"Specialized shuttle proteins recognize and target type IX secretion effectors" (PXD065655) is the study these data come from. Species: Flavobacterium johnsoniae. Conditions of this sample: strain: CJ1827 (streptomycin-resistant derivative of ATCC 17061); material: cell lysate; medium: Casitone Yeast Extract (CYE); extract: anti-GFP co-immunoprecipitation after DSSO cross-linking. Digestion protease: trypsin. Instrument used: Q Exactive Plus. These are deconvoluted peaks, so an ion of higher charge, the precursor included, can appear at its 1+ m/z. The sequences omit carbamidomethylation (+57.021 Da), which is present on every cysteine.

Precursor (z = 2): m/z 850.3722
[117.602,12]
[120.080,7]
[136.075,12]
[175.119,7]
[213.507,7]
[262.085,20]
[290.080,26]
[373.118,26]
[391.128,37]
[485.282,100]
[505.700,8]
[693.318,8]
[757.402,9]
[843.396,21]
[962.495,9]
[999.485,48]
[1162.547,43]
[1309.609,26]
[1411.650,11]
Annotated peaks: y1 = 175.119, y4 = 485.282, y7 = 843.396, y9 = 999.485, y10 = 1162.547, y11 = 1309.609, b2 = 290.080, b3 = 391.128, b3-H2O = 373.118, a2 = 262.085, F immonium = 120.080, Y immonium = 136.075
Sequences that fit:
  CETFYGVENDPNVR	0.99
PTMs: only the fixed ones
Chemical formula: C72H106N20O26S
Share of listed intensity explained: 85%
Protein match: Candidate beta glycuronase Glycoside hydrolase family 28 (Fjoh_4228, A5FC28)
Position in protein: 390-403
Protein's organism: Flavobacterium johnsoniae
Precursor neutral mass: 1698.730 Da
Order not shown by the fragments: C1-E2, G6-V7, E8-D10, P11-V13